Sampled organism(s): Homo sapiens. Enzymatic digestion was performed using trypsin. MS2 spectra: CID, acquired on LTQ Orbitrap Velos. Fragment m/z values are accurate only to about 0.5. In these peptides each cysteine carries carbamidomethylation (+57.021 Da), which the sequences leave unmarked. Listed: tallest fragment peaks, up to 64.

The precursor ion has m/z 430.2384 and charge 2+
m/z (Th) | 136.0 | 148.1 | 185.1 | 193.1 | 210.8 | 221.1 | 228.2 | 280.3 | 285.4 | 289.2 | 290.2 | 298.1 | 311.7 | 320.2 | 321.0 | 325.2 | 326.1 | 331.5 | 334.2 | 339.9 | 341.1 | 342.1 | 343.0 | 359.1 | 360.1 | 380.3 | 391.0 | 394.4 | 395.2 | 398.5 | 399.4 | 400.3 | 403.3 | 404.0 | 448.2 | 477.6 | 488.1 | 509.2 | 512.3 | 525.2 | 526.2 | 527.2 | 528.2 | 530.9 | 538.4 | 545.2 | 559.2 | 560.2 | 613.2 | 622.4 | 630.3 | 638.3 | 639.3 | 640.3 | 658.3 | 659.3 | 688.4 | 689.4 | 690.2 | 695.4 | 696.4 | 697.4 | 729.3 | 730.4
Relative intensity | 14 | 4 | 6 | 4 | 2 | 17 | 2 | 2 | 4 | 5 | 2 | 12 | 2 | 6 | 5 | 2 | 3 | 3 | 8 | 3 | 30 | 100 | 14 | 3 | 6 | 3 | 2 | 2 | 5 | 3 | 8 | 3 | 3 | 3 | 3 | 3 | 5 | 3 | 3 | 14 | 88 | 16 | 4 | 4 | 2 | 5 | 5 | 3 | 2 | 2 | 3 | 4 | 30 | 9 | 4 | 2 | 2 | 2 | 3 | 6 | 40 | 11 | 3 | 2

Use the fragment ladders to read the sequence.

Precursor (2+) at m/z 430.2384: neutral mass 858.462 Da.

The y ions, taken from the C-terminus, build up from water plus a proton (19.018):
y? 185.1: +166.1 = an unassigned stretch
y? 298.1: +113.0 = L/I
y? 526.2: +228.1 = a gap consistent with D + L/I, or E + V, or M + P, or N + N
y? 639.3: +113.1 = L/I
y? 696.4: +57.1 = G
Taking the last y ion from MH+ leaves 163.1 = Y

b ions: N-terminus first, starting mass one proton (1.007):
b2 221.1: +220.1 = a gap consistent with G + Y
b3 334.2: +113.1 = L/I
b4 448.2: +114.0 = N
From the last b ion up to MH+ less water: 393.3 = an unassigned stretch

Joining the ladders at b 448.2 and y 298.1: 114.2 = N

Putting the steps together: YGLNNL[gap 166.1]. This is not a full sequence. L stands for leucine or isoleucine, which have the same mass.

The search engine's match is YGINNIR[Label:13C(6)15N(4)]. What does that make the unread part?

Gap 166.1 -> R[Label:13C(6)15N(4)] (166.109)
Its calculated mass is 858.459 Da, and the precursor gives 858.462.

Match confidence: 99%
Fragment matches: y_1 (185.1); a_2 (193.1); b_2 (221.1); y_2 (298.1); b_3 (334.2); y_3-NH3 (395.2); b_4 (448.2); y_4-NH3 (509.2); y_4 (526.2); y_4+i (527.2); b_5-NH3 (545.2); y_5 (639.3); y_5+i (640.3); b_6-NH3 (658.3); b_6-NH3+i (659.3); y_6 (696.4); y_6+i (697.4)